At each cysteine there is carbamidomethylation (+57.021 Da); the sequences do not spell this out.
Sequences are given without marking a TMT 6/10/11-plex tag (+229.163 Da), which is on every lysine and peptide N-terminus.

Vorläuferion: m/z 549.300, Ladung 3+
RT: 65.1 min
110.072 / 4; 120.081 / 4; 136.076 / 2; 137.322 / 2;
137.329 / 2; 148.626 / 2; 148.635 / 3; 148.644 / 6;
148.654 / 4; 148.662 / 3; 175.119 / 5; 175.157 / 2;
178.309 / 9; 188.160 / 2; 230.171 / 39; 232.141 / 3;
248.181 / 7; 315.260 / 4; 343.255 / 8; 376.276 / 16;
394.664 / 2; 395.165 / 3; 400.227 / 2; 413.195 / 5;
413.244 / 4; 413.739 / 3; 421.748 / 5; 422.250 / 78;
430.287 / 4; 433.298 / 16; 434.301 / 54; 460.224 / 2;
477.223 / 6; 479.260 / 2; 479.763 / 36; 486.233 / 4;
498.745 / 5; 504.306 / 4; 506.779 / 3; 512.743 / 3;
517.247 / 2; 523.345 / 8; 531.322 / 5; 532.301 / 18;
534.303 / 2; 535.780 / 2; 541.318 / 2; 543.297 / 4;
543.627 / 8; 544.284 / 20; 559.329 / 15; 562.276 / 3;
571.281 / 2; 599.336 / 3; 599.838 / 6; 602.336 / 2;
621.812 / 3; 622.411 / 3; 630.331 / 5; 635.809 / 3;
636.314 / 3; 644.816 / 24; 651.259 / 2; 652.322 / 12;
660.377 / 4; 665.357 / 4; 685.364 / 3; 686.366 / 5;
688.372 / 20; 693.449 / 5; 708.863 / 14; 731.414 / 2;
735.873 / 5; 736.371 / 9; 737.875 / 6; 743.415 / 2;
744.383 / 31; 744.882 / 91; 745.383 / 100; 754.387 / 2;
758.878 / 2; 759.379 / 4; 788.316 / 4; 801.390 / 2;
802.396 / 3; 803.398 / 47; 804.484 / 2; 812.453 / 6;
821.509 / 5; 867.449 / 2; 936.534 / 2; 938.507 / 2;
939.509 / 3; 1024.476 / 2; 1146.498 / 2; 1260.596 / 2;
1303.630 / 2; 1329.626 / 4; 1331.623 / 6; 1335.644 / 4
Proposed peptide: LSEEDQAVFK + a sodium ion in place of a proton (+21.982 Da) (site open)
Est. probability: 90%
Peak labels: y1+ (376.28) | y2+ (523.35) | y3+ (622.41) | y4+ (693.45) | y5+ (821.51) | y6++ (479.76) | y7++ (544.28) | y9+ (1303.63) | y9++ (652.32) | b1+ (343.26) | b2+ (430.29) | b3+ (559.33) | b4+ (688.37) | b7+ (1024.48) | y5-NH3+ (804.48) | b3-H2O+ (541.32) | a1+ (315.26) | a4+ (660.38) | parent-H2O+++ (543.30) | parent-NH3+++ (543.63) | imm. F (120.08) | intact tag (230.17)

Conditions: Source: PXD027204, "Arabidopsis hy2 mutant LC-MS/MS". Organism(s): Arabidopsis thaliana. Recorded for this sample: strain: Col-4; material: seedlings; genotype: wild type; medium: half-strength Murashige and Skoog, 1% sucrose, agar; fraction: 5. For digestion, trypsin was used. Setup: Orbitrap Fusion Lumos, HCD.